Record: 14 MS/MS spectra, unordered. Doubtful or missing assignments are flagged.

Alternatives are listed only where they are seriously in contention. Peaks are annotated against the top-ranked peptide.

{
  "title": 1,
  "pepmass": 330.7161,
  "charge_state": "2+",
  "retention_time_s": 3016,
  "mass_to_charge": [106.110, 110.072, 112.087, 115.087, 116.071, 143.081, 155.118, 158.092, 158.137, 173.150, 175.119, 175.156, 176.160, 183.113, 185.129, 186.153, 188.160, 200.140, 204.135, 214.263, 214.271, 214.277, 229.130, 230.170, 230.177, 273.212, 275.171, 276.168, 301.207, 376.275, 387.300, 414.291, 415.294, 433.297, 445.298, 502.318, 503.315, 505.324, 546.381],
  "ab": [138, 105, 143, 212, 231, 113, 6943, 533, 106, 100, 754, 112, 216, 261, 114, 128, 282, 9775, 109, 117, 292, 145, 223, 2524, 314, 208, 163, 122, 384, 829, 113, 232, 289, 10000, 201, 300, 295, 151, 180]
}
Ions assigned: nothing assigned
Candidate: no peptide assigned

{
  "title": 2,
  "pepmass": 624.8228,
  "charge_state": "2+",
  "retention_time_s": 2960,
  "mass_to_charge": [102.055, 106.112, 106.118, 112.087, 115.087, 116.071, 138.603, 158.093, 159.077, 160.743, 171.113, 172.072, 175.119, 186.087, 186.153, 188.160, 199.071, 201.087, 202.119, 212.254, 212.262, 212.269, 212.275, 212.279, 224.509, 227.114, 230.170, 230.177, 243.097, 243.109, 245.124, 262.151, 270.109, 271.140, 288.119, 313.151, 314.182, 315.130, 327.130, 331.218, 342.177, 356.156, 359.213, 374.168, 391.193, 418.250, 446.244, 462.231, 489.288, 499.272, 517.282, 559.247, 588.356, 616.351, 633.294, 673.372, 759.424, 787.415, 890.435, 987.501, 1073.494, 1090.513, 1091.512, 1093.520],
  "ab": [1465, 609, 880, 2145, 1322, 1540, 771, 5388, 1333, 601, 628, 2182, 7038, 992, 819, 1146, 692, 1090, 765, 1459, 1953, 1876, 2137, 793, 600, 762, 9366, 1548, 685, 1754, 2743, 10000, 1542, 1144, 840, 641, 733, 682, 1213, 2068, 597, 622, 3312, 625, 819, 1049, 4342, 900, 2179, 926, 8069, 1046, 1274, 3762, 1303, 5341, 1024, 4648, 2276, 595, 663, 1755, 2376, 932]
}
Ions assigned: {"y1 +R": 175.12, "y3 +TD": 391.19, "y4 +A": 462.23, "b1 +(tmt)-T": 331.22, "b4 +VNE": 673.37, "b5 +N": 787.42, "y1-NH3": 158.09, "y3-NH3": 374.17, "y5-NH3": 559.25, "a5": 759.42, "internal ATD-H2O": 270.11, "internal ATD": 288.12, "internal ENA": 315.13, "E immonium": 102.06, "R-NH3 immonium": 112.09, "whole tag": 230.17}
Candidate: (tmt)-TVNENATDR (0.70)

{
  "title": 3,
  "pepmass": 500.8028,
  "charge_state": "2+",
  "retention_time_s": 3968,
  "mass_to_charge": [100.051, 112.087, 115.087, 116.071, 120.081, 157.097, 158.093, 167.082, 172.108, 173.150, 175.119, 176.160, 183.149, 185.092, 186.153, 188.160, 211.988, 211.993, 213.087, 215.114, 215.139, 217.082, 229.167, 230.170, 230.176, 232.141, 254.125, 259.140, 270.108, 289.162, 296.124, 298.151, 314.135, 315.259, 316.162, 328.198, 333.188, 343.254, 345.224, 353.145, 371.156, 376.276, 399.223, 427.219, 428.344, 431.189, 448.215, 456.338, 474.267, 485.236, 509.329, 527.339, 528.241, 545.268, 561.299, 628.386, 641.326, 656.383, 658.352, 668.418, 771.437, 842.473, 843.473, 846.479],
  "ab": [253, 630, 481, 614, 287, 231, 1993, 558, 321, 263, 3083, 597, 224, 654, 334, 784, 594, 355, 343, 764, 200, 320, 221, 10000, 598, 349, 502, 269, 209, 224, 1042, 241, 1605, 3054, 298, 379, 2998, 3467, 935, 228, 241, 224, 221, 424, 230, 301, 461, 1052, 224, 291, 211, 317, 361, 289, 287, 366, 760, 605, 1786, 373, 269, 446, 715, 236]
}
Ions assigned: {"y1 +R": 175.12, "y2 +G": 232.14, "y3 +L": 345.22, "y4 +E": 474.27, "y5 +S": 561.30, "y6 +P": 658.35, "b1 +(tmt)-I": 343.25, "b3 +PS": 527.34, "b4 +E": 656.38, "y1-NH3": 158.09, "y2-NH3": 215.11, "y3-NH3": 328.20, "y6-NH3": 641.33, "b3-H2O": 509.33, "a1": 315.26, "a4": 628.39, "internal PSE-H2O": 296.12, "internal PSE": 314.14, "internal PSEL": 427.22, "R-NH3 immonium": 112.09, "whole tag": 230.17}
Candidate: (tmt)-IPSELGR (0.95)
Formula: C41[13C]4H78N11[15N]O13 | Calculated monoisotopic mass: 999.5916 Da | Mass error: -0.5 ppm

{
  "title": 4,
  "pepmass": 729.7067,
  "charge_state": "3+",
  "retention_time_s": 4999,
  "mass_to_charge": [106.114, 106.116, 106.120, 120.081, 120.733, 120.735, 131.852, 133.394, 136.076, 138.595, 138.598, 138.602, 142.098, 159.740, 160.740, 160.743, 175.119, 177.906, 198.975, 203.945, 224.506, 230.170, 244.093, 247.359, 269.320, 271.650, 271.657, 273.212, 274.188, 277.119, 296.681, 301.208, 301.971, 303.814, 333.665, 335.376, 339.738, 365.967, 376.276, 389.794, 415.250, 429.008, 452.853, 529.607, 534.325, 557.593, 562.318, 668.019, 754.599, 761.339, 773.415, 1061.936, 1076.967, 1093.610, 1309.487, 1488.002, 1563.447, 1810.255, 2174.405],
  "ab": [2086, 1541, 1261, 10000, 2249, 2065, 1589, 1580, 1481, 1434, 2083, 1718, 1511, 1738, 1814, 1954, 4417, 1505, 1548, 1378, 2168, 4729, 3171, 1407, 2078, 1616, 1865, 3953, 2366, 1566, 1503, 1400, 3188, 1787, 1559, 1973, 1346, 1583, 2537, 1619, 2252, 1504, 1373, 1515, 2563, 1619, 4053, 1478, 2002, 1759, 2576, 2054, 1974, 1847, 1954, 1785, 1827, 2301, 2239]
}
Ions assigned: nothing assigned
Candidate: no peptide assigned

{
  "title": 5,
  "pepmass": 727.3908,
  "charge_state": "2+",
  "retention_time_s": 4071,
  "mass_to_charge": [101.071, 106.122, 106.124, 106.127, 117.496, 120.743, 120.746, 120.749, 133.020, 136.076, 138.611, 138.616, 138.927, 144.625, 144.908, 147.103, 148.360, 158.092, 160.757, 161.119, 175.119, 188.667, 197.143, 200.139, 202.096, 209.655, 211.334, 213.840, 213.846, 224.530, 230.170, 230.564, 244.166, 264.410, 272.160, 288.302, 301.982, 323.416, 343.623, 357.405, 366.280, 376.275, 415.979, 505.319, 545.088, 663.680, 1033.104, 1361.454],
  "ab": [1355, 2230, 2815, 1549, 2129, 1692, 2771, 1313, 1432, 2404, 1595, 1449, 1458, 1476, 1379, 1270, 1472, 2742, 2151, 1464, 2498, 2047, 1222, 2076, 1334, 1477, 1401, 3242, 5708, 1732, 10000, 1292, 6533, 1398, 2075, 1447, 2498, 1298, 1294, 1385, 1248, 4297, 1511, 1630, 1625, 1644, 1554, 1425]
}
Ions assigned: nothing assigned
Candidate: unassigned

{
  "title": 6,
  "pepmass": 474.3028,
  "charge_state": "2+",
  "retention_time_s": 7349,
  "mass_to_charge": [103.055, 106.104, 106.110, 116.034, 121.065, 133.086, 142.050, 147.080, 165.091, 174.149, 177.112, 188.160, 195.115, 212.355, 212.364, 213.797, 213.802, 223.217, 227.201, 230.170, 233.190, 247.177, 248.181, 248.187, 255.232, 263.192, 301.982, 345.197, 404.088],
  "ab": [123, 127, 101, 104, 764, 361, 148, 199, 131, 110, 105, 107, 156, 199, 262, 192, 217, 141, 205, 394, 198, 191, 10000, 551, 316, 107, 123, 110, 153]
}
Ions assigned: nothing assigned
Candidate: no confident match

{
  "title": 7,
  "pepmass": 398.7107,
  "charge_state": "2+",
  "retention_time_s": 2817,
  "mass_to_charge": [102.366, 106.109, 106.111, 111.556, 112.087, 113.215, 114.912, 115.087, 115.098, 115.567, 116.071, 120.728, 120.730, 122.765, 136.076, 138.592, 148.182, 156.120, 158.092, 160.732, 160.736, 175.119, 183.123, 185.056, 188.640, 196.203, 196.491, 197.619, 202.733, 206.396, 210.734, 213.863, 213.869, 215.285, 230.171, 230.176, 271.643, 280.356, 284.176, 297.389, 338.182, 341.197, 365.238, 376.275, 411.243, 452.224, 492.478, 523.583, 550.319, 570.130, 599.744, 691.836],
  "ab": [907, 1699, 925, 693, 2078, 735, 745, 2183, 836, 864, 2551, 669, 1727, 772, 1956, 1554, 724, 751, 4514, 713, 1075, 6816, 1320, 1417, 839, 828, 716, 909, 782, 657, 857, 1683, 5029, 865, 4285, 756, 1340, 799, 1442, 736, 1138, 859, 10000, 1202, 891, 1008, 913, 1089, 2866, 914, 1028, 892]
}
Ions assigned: nothing assigned
Candidate: unidentified

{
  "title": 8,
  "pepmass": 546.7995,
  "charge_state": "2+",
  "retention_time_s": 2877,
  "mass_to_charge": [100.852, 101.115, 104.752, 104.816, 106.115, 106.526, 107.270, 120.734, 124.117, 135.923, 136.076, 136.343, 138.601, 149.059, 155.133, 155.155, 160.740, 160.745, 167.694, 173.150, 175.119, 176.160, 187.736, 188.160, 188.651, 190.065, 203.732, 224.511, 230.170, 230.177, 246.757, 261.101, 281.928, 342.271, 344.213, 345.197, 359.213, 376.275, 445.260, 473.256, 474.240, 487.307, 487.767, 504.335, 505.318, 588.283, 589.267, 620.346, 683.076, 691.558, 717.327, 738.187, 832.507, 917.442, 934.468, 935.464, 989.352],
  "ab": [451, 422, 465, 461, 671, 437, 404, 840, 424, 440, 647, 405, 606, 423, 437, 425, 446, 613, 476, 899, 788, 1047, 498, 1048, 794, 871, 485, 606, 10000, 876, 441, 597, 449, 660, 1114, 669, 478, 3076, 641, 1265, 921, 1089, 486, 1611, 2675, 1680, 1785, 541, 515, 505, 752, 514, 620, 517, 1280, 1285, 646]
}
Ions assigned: {"y1 +K(tmt)": 376.28, "y2 +Q": 504.34, "y5 +TNL": 832.51, "b5": 589.27, "b6 +Q": 717.33, "y2-NH3": 487.31, "whole tag": 230.17}
Candidate: (ac)-M(ox)ATNLQK(tmt) (0.30)

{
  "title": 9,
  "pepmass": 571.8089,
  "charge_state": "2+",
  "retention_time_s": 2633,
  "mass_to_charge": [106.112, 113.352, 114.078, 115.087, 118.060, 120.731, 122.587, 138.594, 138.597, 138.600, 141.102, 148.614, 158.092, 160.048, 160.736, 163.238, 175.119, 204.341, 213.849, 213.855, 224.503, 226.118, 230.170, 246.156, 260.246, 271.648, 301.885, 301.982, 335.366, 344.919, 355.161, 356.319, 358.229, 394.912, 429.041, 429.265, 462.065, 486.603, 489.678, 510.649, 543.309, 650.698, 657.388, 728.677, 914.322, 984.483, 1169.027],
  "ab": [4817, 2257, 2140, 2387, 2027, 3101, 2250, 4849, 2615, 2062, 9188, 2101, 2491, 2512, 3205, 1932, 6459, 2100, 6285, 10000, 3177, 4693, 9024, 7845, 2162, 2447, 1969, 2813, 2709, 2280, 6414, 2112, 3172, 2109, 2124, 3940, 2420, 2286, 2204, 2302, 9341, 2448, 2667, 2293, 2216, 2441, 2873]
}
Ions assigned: {"y1 +R": 175.12, "y2 +A": 246.16, "b1 +(tmt)-Q": 358.23, "b2 +A": 429.27, "b3 +N": 543.31, "y1-NH3": 158.09, "whole tag": 230.17}
Candidate: (tmt)-QANPQEAR (0.60)

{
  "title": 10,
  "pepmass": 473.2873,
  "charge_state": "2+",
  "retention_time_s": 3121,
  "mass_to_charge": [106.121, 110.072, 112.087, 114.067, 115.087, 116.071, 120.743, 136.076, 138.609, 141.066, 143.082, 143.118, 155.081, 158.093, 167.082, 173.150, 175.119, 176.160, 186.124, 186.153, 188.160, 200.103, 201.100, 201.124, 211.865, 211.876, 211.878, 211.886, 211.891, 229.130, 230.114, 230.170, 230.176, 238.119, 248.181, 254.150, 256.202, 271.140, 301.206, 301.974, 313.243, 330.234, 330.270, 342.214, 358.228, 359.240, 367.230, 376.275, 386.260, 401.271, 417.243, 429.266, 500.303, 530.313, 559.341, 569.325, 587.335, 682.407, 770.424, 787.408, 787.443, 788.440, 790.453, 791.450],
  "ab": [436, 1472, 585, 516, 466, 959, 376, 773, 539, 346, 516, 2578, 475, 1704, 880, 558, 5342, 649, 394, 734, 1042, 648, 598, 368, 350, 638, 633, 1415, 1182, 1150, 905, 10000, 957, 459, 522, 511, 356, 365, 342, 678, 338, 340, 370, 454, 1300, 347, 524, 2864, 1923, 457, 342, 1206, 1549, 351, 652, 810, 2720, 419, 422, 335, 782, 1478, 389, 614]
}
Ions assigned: {"y1 +R": 175.12, "y3 +LA": 359.24, "b1 +(tmt)-Q": 358.23, "b2 +A": 429.27, "b3 +A": 500.30, "b4 +S": 587.34, "y1-NH3": 158.09, "y2-NH3": 229.13, "y3-NH3": 342.21, "b4-H2O": 569.33, "b5-H2O": 682.41, "a1": 330.23, "a2": 401.27, "a4": 559.34, "internal AAS": 230.11, "R-NH3 immonium": 112.09, "whole tag": 230.17}
Candidate: (tmt)-QAASLAR (0.35)

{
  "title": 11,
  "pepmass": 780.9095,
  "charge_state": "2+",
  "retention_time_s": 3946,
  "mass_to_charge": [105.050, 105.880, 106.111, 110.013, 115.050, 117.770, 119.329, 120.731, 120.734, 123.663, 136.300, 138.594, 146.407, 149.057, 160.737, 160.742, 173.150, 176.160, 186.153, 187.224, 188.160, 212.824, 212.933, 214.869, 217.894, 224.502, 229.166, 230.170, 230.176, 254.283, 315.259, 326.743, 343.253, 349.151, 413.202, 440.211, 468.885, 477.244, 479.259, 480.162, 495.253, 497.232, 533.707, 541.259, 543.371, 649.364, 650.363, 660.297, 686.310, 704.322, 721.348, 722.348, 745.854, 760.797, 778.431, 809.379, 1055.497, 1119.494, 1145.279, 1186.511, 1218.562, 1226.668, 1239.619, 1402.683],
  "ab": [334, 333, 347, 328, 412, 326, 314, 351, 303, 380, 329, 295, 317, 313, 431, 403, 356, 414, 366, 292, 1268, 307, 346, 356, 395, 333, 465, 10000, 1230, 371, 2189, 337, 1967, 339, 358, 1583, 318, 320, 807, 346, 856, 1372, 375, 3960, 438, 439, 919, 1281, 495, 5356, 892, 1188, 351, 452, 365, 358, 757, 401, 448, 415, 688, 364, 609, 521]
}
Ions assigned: nothing assigned
Candidate: unassigned

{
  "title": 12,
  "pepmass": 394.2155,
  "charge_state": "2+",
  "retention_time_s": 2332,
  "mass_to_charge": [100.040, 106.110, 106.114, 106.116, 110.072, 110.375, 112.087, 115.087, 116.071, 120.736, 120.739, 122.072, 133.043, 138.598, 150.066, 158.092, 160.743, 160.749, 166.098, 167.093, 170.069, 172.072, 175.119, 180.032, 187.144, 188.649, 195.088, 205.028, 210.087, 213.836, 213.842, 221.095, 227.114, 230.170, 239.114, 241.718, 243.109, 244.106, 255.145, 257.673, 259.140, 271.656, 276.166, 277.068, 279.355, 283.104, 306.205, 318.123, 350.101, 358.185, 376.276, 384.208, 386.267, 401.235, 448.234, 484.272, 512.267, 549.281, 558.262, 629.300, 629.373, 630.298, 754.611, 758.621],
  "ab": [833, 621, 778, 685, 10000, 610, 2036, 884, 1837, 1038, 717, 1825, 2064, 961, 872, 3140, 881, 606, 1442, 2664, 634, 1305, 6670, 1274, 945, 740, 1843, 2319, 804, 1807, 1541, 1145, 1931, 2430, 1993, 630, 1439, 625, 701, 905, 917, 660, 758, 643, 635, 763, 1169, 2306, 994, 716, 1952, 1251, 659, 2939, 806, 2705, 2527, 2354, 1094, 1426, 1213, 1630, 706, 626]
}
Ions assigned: nothing assigned
Candidate: no reliable match

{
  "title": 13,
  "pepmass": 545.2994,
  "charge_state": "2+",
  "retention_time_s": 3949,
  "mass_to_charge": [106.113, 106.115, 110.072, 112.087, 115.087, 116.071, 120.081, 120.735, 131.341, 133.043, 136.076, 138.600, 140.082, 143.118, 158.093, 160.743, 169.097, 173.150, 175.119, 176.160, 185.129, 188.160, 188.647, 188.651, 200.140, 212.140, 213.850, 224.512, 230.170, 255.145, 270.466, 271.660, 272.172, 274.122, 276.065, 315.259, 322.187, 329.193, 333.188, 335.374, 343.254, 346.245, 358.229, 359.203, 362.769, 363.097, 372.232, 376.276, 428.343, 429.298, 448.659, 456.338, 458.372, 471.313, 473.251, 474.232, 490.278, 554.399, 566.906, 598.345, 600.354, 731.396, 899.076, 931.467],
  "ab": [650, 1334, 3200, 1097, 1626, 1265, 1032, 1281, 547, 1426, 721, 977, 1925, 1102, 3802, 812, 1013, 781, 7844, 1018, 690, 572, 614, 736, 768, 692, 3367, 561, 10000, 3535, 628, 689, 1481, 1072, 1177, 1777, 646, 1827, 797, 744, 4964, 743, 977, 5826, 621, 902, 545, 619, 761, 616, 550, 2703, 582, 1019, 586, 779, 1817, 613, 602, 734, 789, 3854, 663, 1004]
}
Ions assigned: {"y1 +R": 175.12, "y2 +P": 272.17, "y3 +S": 359.20, "y4 +D": 474.23, "b1 +(tmt)-L": 343.25, "b2 +L": 456.34, "b4 +C(cam)D": 731.40, "y1-NH3": 158.09, "y2-NH3": 255.15, "a1": 315.26, "a2": 428.34, "internal C(cam)DS": 363.10, "R-NH3 immonium": 112.09, "C(cam) immonium": 133.04, "whole tag": 230.17}
Candidate: (tmt)-LLC(cam)DSPR (0.90)
Formula: C43[13C]4H81N12[15N]O14S | Calculated monoisotopic mass: 1088.5851 Da | Mass error: -0.8 ppm

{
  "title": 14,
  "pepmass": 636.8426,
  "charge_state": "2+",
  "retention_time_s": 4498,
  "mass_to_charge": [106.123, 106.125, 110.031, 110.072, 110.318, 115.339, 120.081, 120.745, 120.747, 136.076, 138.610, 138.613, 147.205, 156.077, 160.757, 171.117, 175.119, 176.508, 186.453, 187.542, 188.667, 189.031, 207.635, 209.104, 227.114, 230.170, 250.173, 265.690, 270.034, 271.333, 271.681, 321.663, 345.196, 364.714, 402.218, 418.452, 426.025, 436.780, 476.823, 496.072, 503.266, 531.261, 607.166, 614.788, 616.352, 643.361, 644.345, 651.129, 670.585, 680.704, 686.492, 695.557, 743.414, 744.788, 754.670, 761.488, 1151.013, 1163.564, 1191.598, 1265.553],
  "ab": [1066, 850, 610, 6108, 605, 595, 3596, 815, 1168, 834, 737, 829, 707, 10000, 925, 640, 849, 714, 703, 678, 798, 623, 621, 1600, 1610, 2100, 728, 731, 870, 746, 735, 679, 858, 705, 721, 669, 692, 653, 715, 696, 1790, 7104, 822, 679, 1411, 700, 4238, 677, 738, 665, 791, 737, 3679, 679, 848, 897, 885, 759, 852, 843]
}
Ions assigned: nothing assigned
Candidate: no confident match

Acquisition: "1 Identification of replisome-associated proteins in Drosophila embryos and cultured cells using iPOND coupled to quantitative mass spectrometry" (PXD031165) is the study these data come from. Sample: Drosophila melanogaster. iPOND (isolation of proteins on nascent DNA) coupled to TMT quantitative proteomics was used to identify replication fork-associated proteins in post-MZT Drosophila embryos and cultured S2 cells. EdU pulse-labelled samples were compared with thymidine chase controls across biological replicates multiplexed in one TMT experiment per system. Experimental condition: material: whole embryos; time: 3-5 h after egg laying (post-MZT); extract: iPOND streptavidin pull-down of EdU-labelled nascent chromatin; multiplexed conditions: EdU pulse and thymidine chase replicates. Cleaved with trypsin. Fragmentation was carried out by HCD.